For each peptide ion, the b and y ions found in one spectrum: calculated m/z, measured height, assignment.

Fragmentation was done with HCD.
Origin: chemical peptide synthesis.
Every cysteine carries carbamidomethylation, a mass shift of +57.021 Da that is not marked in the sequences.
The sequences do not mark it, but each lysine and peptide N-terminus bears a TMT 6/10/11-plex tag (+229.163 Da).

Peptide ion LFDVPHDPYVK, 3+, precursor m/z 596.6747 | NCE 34
343.254:4 b1, 368.234:11 y4++, 376.276:24 y1, 425.747:1 y5++, 469.768:17 b6++, 475.344:24 y2
490.323:3 b2, 494.277:4 y6++, 527.282:52 b7++, 542.803:6 y7++, 575.808:2 b8++, 592.337:5 y8++
605.350:71 b3, 638.407:13 y3, 657.340:2 b9++, 704.418:78 b4, 735.460:100 y4, 801.471:4 b5
850.487:14 y5, 938.530:2 b6, 987.546:3 y6, 1053.557:5 b7, 1084.599:1 y7

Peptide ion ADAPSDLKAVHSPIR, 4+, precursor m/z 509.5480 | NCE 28
175.119:13 y1, 301.207:2 b1, 305.177:70 y5++, 354.711:8 y6++, 379.575:3 y8+++, 385.256:30 y3
390.230:10 y7++, 416.234:17 b2, 417.270:60 y9+++, 455.612:3 y10+++, 472.288:63 y4, 487.271:55 b3
516.974:12 y12+++, 521.968:62 b11+++, 540.653:12 y13+++, 550.979:27 b12+++, 568.859:22 y8++, 583.330:2 b13+++
609.347:100 y5, 621.024:8 b14+++, 625.401:7 y9++, 628.866:35 b8++, 664.385:72 b9++, 671.356:3 b5
682.914:8 y10++, 708.415:8 y6, 713.919:52 b10++, 726.430:13 y11++, 779.452:10 y7, 786.383:33 b6

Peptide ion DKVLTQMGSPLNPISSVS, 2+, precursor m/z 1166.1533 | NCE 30
205.118:1 y2, 345.197:9 b1, 379.182:2 y4, 589.319:36 y6, 702.455:2 b2, 703.362:5 y7
709.908:24 b9++, 758.434:2 b10++, 801.523:8 b3, 814.976:27 b11++, 871.997:100 b12++, 913.499:11 y9
920.524:14 b13++, 977.066:29 b14++, 1000.531:2 y10, 1015.655:5 b5, 1020.582:13 b15++, 1064.098:6 b16++
1113.632:4 b17++, 1143.714:7 b6, 1274.754:10 b7, 1331.776:5 b8, 1418.808:23 b9, 1628.945:7 b11
1742.988:13 b12

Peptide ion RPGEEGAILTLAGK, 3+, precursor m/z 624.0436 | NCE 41
335.198:5 b4++, 376.276:23 y1, 386.271:13 b1, 399.719:10 b5++, 428.230:24 b6++, 433.297:69 y2
463.748:70 b7++, 504.334:100 y3, 520.290:53 b8++, 576.832:25 b9++, 617.418:37 y4, 627.356:8 b10++
669.388:5 b4, 718.466:35 y5, 798.431:4 b5, 831.550:12 y6, 855.452:11 b6, 926.489:43 b7
1039.573:20 b8, 1152.657:5 b9, 1253.705:3 b10

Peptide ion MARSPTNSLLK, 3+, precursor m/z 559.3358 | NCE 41
294.678:27 b3++, 338.194:3 b4++, 361.211:14 b1, 376.276:100 y1, 432.248:14 b2, 489.360:99 y2
494.266:14 b7++, 501.313:4 y7++, 537.782:31 b8++, 588.349:10 b3, 594.324:18 b9++, 602.444:23 y3
650.866:11 b10++, 689.476:23 y4, 803.519:19 y5, 873.481:5 b6, 904.567:6 y6, 987.524:5 b7
1001.619:13 y7, 1074.556:9 b8, 1088.651:6 y8, 1187.640:6 b9, 1300.724:6 b10